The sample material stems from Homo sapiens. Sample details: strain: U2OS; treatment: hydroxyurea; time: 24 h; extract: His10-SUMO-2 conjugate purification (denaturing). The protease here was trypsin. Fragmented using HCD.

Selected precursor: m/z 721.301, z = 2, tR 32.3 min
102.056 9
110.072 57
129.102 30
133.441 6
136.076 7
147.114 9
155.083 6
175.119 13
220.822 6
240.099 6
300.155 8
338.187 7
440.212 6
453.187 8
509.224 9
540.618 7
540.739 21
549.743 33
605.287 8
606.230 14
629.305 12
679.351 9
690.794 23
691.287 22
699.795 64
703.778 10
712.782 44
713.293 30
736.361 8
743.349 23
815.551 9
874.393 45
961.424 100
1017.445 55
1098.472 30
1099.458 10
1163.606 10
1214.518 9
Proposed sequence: [+43.0058]-NADHSMNYQYR
Confidence: very strong, 99%
PTMs: carbamylation on the N-terminus
Chemical formula: C59H84N20O21S
Calculated monoisotopic mass: 1440.5841 Da
Explained intensity: 50%
Cleavages seen: 7 of 10
Taxon: Homo sapiens
Residues whose order the peaks leave open: N1-D3, Y8-Q9
Fragment ions: [(175.119, "y1"), (338.187, "y2"), (629.305, "y4"), (743.349, "y5"), (874.393, "y6"), (961.424, "y7"), (1098.472, "y8"), (549.743, "y8^2"), (540.739, "y8-H2O^2"), (712.782, "prec-NH3^2"), (110.072, "imm(H)"), (136.076, "imm(Y)")]